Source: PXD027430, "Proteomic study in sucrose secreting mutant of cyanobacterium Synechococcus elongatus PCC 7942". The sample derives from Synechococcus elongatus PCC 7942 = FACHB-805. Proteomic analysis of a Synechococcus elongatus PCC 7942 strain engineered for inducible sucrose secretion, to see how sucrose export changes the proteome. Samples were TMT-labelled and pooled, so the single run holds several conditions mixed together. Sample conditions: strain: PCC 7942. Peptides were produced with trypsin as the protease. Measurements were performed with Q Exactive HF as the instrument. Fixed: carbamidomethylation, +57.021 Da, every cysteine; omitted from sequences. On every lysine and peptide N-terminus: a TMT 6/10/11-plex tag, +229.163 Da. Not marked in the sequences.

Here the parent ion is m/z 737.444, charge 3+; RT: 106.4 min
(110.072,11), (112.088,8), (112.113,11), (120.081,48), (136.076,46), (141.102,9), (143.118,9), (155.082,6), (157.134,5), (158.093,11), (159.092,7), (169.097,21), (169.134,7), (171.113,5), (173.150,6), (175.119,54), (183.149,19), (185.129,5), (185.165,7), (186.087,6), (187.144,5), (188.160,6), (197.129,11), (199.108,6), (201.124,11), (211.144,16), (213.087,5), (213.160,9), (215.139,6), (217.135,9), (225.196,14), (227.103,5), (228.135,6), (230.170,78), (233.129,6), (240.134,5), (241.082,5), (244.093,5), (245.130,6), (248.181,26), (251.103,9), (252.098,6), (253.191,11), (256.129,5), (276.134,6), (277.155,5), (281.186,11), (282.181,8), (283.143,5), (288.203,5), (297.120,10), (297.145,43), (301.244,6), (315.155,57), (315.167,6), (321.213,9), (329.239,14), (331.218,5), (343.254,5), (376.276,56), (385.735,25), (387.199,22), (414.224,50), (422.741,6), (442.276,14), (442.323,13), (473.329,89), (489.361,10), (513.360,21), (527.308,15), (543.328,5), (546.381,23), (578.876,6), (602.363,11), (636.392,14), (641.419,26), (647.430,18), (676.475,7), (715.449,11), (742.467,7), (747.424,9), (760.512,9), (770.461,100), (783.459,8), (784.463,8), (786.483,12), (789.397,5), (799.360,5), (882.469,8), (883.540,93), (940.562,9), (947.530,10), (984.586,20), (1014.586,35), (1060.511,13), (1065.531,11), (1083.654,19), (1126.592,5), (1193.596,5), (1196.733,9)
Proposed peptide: VLAQEIMIVTPAISNLIR
Certainty: high
Other candidates: nothing close
Modified residues: only the fixed ones; Molecular formula: C97[13C]4H177N24[15N]O27S; Monoisotopic mass: 2209.3071 Da; Matched intensity: 36%; Bond coverage: 15 of 17; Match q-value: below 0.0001
Fragment matches: 112.088 -> immonium R-NH3, 158.093 -> y1-NH3, 175.119 -> y1, 230.170 -> tag ion, 282.181 -> internal-PAI, 288.203 -> y2, 301.244 -> a1, 315.167 -> internal-ISN, 329.239 -> b1, 442.276 -> y8++, 442.323 -> b2, 513.360 -> b3, 602.363 -> y5, 641.419 -> b4, 715.449 -> y6, 742.467 -> a5, 770.461 -> b5, 786.483 -> y7, 883.540 -> b6, 984.586 -> y9, 1014.586 -> b7, 1083.654 -> y10, 1196.733 -> y11